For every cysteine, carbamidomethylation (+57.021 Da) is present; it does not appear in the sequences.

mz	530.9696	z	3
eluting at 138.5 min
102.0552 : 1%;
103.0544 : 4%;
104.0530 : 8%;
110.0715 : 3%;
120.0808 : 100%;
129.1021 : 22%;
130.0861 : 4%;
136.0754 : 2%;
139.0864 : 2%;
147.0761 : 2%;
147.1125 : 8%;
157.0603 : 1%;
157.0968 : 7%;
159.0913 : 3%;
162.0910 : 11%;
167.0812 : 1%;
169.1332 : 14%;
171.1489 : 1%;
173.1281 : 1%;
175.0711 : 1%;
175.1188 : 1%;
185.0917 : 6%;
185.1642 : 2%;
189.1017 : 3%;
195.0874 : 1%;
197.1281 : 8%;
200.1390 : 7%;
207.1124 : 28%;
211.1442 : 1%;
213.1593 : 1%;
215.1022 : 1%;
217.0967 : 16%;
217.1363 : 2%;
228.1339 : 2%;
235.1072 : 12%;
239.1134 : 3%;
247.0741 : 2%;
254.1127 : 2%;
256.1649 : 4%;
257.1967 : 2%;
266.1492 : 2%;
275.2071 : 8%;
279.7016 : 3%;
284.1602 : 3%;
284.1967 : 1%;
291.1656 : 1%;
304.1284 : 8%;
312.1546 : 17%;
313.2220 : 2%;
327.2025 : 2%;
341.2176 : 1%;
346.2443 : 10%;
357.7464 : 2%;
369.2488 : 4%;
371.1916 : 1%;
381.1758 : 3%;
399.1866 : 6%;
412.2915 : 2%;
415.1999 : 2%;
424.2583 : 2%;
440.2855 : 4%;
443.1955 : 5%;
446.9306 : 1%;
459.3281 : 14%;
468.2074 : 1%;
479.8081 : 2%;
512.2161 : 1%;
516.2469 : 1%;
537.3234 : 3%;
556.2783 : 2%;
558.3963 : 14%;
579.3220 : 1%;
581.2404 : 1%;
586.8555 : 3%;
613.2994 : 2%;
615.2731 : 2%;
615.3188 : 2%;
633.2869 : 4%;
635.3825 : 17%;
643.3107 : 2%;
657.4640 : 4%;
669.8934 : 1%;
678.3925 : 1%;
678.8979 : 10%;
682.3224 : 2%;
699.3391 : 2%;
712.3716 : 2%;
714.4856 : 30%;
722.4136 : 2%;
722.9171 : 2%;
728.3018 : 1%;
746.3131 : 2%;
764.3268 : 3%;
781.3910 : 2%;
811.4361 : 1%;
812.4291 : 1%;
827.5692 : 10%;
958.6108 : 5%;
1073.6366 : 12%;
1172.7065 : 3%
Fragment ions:
- 147.11: y1 +K
- 275.21: y2 +K
- 346.24: y3 +A
- 459.33: y4 +L
- 558.40: y5 +V
- 279.70: y5^2
- 657.46: y6 +V
- 714.49: y7 +G
- 357.75: y7^2
- 827.57: y8 +L
- 958.61: y9 +M
- 479.81: y9^2
- 1073.64: y10 +D
- 537.32: y10^2
- 1172.71: y11 +V
- 586.86: y11^2
- 635.38: y12^2 +P
- 678.90: y13^2 +S
- 722.41: y14^2 +S
- 235.11: b2 +FS
- 633.29: b6
- 764.33: b7 +M
- 129.10: y1-H2O
- 130.09: y1-NH3
- 257.20: y2-H2O
- 669.89: y13-H2O^2
- 217.10: b2-H2O
- 304.13: b3-H2O
- 615.27: b6-H2O
- 746.31: b7-H2O
- 207.11: a2
- 147.08: int. SS-CO
- 157.06: int. SS-H2O
- 157.10: int. GV
- 167.08: int. SP-H2O
- 169.13: int. PV-CO
- 175.07: int. SS
- 185.09: int. SP
- 185.16: int. VL-CO
- 197.13: int. PV
- 200.14: int. AK
- 213.16: int. VL
- 215.10: int. VD
- 247.07: int. DM
- 256.16: int. GVV
- 266.15: int. SPV-H2O
- 284.16: int. SPV
- 284.20: int. VLA
- 312.15: int. PVD
- 313.22: int. LAK
- 369.25: int. LGVV
- 371.19: int. SSPV
- 399.19: int. SPVD
- 412.29: int. VLAK
- 443.20: int. PVDM
- 556.28: int. PVDML
- 613.30: int. PVDMLG
- 104.05: imm(M)
- 120.08: imm(F)
- 722.92: y14^2 M+1
Peptide: FSSPVDMLGVVLAKK - 99%
Theoretical neutral mass: 1589.8851 Da | Error: +1.2 ppm | Bonds covered: 14 of 14 | Source protein: Nebulin (NEB, P20929) | Species: Homo sapiens | Precursor neutral mass: 1589.887 Da | Residues whose order the peaks leave open: none

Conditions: The sample comes from Homo sapiens. Protein cleavage by trypsin. Fragmentation was done with HCD.